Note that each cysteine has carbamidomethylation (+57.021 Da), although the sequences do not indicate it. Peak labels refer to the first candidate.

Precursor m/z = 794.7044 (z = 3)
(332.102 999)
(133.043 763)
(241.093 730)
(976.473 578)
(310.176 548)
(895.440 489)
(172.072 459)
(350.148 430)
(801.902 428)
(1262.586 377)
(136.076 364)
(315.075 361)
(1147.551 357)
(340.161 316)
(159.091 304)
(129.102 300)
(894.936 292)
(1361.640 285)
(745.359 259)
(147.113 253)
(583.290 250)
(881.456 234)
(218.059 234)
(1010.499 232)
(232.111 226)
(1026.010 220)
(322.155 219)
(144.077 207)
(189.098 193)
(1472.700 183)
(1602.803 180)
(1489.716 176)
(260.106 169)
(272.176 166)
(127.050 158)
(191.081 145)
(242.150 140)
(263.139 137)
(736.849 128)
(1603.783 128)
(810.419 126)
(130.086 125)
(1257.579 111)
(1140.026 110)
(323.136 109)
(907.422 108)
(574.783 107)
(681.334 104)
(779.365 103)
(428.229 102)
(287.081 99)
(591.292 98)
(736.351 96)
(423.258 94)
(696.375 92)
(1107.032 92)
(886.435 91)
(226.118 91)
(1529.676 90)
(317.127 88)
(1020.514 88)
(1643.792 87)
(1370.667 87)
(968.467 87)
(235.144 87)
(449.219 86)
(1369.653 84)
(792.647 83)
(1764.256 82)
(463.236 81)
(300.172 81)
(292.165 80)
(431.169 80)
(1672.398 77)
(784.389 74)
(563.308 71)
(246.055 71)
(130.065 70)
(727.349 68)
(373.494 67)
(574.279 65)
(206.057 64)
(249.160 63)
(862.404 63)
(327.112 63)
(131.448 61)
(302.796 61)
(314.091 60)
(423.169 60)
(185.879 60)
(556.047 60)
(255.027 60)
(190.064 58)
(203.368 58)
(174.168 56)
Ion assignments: {"y_1-H2O": 129.102, "y_1-NH3": 130.086, "Imm-C(cam)": 133.043, "Imm-Y": 136.076, "a_2": 144.077, "y_1": 147.113, "Imm-W": 159.091, "b_2": 172.072, "int GC-CO": 190.064, "int GC": 218.059, "int CV-CO": 232.111, "int VY-CO": 235.144, "int LQ": 242.150, "int CV": 260.106, "int VY": 263.139, "int WL-CO": 272.176, "y_2-H2O": 292.165, "int WL": 300.172, "y_2": 310.176, "b_3-H2O": 314.091, "b_3-NH3": 315.075, "int GCV": 317.127, "int YW-CO": 322.155, "b_3": 332.102, "int YW": 350.148, "int CVY": 423.169, "y_3": 423.258, "int WLQ": 428.229, "b_4": 431.169, "int VYW": 449.219, "int YWL": 463.236, "y_9 2+": 574.279, "y_4": 583.290, "int YWLQ": 591.292, "y_11 2+": 681.334, "y_5": 696.375, "y_12-H2O 2+": 736.351, "y_12-NH3 2+": 736.849, "y_12 2+": 745.359, "y_13 2+": 801.902, "y_6": 810.419, "y_7": 881.456, "y_14-NH3 2+": 886.435, "y_14 2+": 894.936, "y_14 2+ isotope": 895.440, "y_15 2+": 976.473, "y_8": 1010.499, "y_16 2+": 1026.010, "y_9": 1147.551, "y_10": 1262.586, "y_11": 1361.640, "y_12-NH3": 1472.700, "y_12": 1489.716, "y_13": 1602.803}
Peptide: NGCVYWLQVDHEANLCLYK, confident, 99%
Mods: only the fixed ones
Chemical formula: C106H156N28O31S2
Calculated mass: 2381.0933 Da
Error: -0.8 ppm
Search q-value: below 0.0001
Measured neutral mass: 2381.091 Da
Order not shown by the fragments: N1-G2

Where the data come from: Sample: Trichoplusia ni. The sample: strain: High Five cells; material: purified recombinant human UBR4/KCMF1/CALM1 complex with copurified insect proteins; extract: HisTrap affinity and size-exclusion purification. The proteins were cleaved with trypsin. Acquired on Orbitrap Exploris 480 with HCD.